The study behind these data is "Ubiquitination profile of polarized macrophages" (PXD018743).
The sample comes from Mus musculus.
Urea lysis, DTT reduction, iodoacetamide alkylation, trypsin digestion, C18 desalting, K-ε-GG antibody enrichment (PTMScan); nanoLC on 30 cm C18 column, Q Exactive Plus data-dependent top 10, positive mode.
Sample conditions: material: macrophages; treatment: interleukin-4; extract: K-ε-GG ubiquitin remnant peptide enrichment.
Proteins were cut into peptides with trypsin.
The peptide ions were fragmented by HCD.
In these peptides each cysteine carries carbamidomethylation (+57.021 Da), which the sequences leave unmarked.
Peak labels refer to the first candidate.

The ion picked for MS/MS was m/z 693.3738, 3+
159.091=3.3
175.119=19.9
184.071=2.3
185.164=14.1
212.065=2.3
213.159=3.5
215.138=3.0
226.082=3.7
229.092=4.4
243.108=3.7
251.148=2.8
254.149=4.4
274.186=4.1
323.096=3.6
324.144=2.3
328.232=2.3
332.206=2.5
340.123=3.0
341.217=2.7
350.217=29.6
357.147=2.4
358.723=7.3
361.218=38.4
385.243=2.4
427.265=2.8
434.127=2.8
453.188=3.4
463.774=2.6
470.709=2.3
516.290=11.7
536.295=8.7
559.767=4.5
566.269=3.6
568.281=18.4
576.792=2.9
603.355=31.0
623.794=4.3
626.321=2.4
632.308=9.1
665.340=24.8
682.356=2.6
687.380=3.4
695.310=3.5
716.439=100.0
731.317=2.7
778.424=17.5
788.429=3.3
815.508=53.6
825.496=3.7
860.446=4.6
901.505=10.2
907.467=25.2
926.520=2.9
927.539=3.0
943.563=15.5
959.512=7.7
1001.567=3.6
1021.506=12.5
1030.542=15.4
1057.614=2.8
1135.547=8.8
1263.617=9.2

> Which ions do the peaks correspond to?
175.119 -> y1 +R | 274.186 -> y2 +V | 361.218 -> y3 +S | 603.355 -> y4 +K(gg) | 716.439 -> y5 +L | 358.723 -> y5++ | 815.508 -> y6 +V | 943.563 -> y7 +Q | 1057.614 -> y8 +N | 213.159 -> b2 +VI | 350.217 -> b3 +H | 536.295 -> b4 +W | 665.340 -> b5 +E | 778.424 -> b6 +L | 907.467 -> b7 +E | 1021.506 -> b8 +N | 1135.547 -> b9 +N | 568.281 -> b9++ | 1263.617 -> b10 +Q | 632.308 -> b10++ | 463.774 -> y7-NH3++ | 332.206 -> b3-H2O | 559.767 -> b9-NH3++ | 623.794 -> b10-NH3++ | 185.164 -> a2 | 229.092 -> int. NN | 243.108 -> int. NQ | 251.148 -> int. IH | 324.144 -> int. HW | 341.217 -> int. QVL | 453.188 -> int. HWE | 566.269 -> int. IHWE | 159.091 -> W immonium

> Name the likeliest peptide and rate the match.
#1 VIHWELENNQVLK(gg)SVR	confident, 99%

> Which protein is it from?
Elongator complex protein 2 (Elp2, Q91WG4), residues 87 to 102 (other genes whose proteins hold it: 1).

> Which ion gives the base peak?
You are looking at y5 at m/z 716.439, which corresponds to the last 5 residues (LKSVR), charge 1+.

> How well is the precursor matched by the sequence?
Calc. m/z 693.3762, error -3.5 ppm.

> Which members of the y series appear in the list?
y1, y2, y3, y4, y5, y6, y7 and y8.